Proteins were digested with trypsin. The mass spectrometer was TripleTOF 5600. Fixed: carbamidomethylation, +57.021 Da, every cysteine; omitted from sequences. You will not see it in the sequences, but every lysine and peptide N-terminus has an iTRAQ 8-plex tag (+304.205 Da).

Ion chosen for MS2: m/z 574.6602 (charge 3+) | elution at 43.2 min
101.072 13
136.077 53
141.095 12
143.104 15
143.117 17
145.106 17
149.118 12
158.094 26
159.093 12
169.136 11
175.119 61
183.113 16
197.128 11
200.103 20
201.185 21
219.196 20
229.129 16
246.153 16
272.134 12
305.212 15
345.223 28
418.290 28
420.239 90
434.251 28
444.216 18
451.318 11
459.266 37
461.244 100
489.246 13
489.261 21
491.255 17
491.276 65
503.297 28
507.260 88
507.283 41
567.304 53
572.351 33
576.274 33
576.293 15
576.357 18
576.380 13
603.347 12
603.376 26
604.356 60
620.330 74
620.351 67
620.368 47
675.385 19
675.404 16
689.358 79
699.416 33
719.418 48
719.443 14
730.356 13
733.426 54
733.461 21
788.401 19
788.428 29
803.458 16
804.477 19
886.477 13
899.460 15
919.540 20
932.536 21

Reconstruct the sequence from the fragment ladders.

From precursor m/z 574.6602 and charge 3+, the neutral mass comes to 1720.959 Da.

y series, C-terminal residue first, counted from water plus a proton (19.018):
y1 175.119: +156.101 = R
y? 459.266: +284.147 = tentatively F + H, or Q + R, order unknown
y? 572.351: +113.085 = L/I
y? 719.418: +147.067 = F
y? 919.540: +200.122 = tentatively L/I + S, or T + V, order unknown
Spacing between the final y ion and MH+: 802.43 = an unresolved gap

From a start of one proton (1.007), the b ions read from the N-terminal end:
b1 434.251: +433.244 = E with the terminal +304.21
b2 491.276: +57.025 = G
b3 604.356: +113.080 = L/I
b4 675.404: +71.048 = A
b5 803.458: +128.054 = Q

From these steps alone: EGLAQ(200.122 Da)FL(284.147 Da)R. L is written for L/I.

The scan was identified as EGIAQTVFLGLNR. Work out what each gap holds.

- TV: calculated 200.116, observed 200.122
- GLN: calculated 284.148, observed 284.147
The peptide's calculated mass is 1720.978 Da.

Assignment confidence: 0.99
Fragment assignments: 101.072: Q immonium, 158.094: y1-NH3, 175.119: y1, 272.134: y2-NH3, 305.212: whole tag, 434.251: b1, 459.266: y4, 491.276: b2, 572.351: y5, 576.357: a3, 604.356: b3, 675.404: b4, 719.418: y6, 803.458: b5, 919.540: y8